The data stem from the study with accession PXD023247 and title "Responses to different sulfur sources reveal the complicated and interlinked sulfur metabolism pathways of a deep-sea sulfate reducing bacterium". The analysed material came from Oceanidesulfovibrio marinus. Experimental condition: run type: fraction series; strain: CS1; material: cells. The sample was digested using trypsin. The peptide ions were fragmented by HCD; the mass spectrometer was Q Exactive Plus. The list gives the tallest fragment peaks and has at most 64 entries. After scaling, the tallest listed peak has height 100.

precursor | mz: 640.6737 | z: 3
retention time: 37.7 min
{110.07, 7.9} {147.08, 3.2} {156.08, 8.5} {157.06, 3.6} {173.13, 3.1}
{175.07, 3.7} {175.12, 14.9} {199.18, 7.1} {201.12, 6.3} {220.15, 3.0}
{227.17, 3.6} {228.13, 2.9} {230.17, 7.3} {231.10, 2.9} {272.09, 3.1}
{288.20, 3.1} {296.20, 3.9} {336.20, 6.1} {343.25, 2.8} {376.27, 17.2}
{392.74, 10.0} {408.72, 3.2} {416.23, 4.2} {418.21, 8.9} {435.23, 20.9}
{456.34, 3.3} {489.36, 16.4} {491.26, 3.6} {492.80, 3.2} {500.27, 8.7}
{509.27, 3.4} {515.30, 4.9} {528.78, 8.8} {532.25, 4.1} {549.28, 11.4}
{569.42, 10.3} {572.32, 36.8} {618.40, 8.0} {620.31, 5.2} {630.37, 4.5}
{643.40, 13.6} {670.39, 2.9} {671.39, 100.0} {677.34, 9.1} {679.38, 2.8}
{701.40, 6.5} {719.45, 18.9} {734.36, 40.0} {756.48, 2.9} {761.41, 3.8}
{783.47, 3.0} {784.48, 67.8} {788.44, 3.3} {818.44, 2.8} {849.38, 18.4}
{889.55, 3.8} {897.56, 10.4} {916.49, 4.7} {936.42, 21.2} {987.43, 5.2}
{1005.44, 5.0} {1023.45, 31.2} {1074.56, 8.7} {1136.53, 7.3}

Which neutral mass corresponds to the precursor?
(m/z − 1.00728) × 3 = 1918.999 Da.

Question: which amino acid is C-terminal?
It is arginine (R).

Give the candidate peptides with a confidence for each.
(+229.16)-GEVGVLLSSDGGANPYR (prob. 0.99)

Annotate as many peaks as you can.
147.08 internal-SS-CO
157.06 internal-SS-H2O
173.13 internal-LS-CO
175.07 internal-SS
175.12 y1
199.18 internal-LL-CO
201.12 internal-LS
227.17 internal-LL
230.17 intact tag
416.23 b2
418.21 y3-NH3
435.23 y3
515.30 b3
532.25 y4-NH3
549.28 y4
572.32 b4
620.31 y5
643.40 a5
671.39 b5
677.34 y6
734.36 y7
756.48 a6
784.48 b6
849.38 y8
897.56 b7
936.42 y9
1005.44 y10-H2O
1023.45 y10
1136.53 y11

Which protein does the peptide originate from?
NADH-quinone oxidoreductase subunit D (nuoD, A0ABX6NP24), residues 348 to 364.

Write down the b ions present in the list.
b2, b3, b4, b5, b6 and b7.